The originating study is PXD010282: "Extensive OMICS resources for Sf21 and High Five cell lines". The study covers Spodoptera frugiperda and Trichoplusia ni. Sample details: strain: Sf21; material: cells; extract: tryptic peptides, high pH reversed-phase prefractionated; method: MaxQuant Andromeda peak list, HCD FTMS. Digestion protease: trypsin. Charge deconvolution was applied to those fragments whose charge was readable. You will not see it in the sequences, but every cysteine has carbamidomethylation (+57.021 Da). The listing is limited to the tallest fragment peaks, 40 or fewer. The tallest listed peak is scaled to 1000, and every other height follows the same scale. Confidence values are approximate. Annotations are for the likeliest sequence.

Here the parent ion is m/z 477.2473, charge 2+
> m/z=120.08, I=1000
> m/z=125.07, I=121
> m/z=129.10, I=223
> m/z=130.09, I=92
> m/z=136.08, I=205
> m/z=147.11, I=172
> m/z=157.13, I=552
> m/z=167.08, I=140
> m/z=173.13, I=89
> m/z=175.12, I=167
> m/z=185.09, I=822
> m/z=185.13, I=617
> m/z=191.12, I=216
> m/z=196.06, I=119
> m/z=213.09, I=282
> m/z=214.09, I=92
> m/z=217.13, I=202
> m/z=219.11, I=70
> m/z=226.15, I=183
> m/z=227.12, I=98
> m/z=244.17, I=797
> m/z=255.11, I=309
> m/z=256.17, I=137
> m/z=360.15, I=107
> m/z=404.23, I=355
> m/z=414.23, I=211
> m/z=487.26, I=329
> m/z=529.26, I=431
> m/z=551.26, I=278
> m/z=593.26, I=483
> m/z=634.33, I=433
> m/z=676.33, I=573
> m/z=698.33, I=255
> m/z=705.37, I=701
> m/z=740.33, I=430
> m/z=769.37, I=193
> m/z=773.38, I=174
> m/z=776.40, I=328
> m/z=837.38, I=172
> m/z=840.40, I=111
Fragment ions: y1 +R (175.12) | y4 +SAA (404.23) | y5 +M(ox) (551.26) | y6 +F (698.33) | y7 +A (769.37) | y8 +A (840.40) | b2 +LA (185.13) | b3 +A (256.17) | y5-CH4SO (487.26) | y6-CH4SO (634.33) | y7-CH4SO (705.37) | y8-CH4SO (776.40) | a2 (157.13) | Imm-F (120.08)
First choice: LAAFM(ox)SAAR
ID confidence: 0.99
Chemical formula: C41H68N12O12S; Theoretical neutral mass: 952.4800 Da; Matched intensity: 44%; Bond coverage: 6 of 8; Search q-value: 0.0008